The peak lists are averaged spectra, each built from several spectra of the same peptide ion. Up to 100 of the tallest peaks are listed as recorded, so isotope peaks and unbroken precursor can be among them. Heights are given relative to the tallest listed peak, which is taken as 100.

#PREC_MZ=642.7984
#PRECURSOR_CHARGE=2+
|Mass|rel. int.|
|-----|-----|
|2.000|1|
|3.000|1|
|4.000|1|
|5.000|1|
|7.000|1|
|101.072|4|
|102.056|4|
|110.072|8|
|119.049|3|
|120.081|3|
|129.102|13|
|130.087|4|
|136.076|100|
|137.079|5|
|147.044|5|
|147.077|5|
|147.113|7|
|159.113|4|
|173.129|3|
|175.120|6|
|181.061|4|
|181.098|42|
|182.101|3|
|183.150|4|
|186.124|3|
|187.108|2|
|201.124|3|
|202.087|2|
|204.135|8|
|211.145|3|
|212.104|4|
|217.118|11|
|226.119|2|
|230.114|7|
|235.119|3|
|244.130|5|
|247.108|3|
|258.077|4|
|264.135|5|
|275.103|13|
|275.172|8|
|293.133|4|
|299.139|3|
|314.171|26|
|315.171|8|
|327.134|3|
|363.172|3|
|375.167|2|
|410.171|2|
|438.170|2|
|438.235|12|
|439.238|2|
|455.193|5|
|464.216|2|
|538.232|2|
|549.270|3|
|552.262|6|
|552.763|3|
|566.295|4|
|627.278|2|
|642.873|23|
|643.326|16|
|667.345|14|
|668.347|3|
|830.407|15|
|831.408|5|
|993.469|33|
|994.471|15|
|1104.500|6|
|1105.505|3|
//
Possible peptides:
  YQYYTQYAGK	99%
PTMs: none
Chemical formula: C61H81N13O18
Matched intensity: 60%
Residues whose order the peaks leave open: Y1-Q2
Ion assignments:
136.08  Imm-Y
993.47  y8
830.41  y7
994.47  y8+i
667.35  y6
129.10  y1-H2O
275.10  b2-NH3
438.24  y4
275.17  y3
204.14  y2
147.11  y1
230.11  internal TQ
1104.50  y9-NH3
552.26  y9-H2O^2
831.41  y7+i
137.08  Imm-Y+i
264.14  a2
455.19  b3
566.30  y5
101.07  Imm-Q
130.09  y1-NH3
212.10  internal TQ-H2O
668.35  y6+i
299.14  internal YY-CO
549.27  y5-NH3
327.13  internal YY
552.76  y9-H2O^2+i
1105.51  y9-NH3+i
363.17  internal QYA
186.12  y2-H2O
187.11  y2-NH3
439.24  y4+i
464.22  internal TQYA
438.17  b3-NH3

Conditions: The sample comes from Escherichia coli. The fragments were produced by HCD.